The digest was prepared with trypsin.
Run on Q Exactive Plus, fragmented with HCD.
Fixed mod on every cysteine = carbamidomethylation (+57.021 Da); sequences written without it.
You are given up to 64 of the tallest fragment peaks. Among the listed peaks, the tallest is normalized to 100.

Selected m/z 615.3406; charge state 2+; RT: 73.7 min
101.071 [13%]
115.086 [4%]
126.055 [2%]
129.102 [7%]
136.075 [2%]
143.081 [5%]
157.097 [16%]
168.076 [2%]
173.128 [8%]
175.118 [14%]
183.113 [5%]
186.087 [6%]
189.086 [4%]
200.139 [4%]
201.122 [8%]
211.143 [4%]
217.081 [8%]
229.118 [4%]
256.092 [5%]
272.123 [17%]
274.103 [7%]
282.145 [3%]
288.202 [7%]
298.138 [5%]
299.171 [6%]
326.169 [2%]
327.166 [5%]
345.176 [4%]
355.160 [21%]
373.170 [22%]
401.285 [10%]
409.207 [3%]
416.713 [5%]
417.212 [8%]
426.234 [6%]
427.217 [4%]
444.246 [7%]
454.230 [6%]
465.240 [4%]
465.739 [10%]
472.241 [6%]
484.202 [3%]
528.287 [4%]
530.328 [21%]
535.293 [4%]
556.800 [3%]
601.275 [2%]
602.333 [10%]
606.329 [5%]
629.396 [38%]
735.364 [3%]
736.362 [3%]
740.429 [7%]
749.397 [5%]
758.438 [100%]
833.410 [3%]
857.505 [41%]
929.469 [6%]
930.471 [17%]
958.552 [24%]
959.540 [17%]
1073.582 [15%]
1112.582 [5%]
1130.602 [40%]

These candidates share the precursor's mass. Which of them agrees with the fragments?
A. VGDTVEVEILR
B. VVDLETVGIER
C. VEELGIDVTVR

Candidate A, VGDTVEVEILR. Totals of matched b and y ions: 15 for A, 2 for B and 3 for C.

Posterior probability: 0.99
Ion assignments: a2 at 129.102; b2 at 157.097; int(TV-CO) at 173.128; y1 at 175.118; int(TV-H2O) at 183.113; int(DT-CO) at 189.086; int(TV) at 201.122; int(DT) at 217.081; int(VE) at 229.118; int(GDT-H2O) at 256.092; b3 at 272.123; int(GDT) at 274.103; y2 at 288.202; a4 at 345.176; b4-H2O at 355.160; b4 at 373.170; y3 at 401.285; a5 at 444.246; b5-H2O at 454.230; b5 at 472.241; y9-H2O^2+ at 528.287; y4 at 530.328; y10-H2O^2+ at 556.800; b6 at 601.275; prec-H2O^2+ at 606.329; y5 at 629.396; y6-H2O at 740.429; y6 at 758.438; y7 at 857.505; y8 at 958.552; y9 at 1073.582; y10-H2O at 1112.582; y10 at 1130.602